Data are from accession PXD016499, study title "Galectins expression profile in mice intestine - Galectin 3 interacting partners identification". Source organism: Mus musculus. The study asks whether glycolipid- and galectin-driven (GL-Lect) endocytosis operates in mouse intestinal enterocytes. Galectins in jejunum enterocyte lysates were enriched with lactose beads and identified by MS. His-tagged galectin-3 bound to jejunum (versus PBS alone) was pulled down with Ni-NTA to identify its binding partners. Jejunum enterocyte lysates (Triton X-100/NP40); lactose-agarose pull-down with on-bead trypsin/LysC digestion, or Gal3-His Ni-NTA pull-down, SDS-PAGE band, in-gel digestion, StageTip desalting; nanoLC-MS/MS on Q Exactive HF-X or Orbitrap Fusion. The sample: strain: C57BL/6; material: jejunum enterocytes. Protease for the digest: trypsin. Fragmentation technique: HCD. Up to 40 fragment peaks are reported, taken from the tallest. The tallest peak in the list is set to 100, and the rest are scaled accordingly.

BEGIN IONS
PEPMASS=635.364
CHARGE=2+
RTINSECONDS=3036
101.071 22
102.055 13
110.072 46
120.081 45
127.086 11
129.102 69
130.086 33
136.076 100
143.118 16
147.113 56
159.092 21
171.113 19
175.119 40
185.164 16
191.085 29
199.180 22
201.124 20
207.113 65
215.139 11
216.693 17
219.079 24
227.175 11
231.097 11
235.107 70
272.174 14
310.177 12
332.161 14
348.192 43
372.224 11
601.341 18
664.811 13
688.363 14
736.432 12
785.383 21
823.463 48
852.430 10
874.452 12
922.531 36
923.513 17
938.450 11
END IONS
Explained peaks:
mz,ion
147.113,y1
736.432,y6
823.463,y7
922.531,y8
235.107,b2
348.192,b3
129.102,y1-H2O
130.086,y1-NH3
372.224,y3-NH3
207.113,a2
120.081,imm. F
136.076,imm. Y
Suggested sequence: SFLVSYIANKK
Conf.: 0.99
Lower-ranked matches: none in contention
Modified residues: none
Calculated monoisotopic mass: 1268.7129 Da
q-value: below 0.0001
From protein: Glutamine--tRNA ligase (Qars1, Q8BML9)
Location: 70-80
Taxon: Mus musculus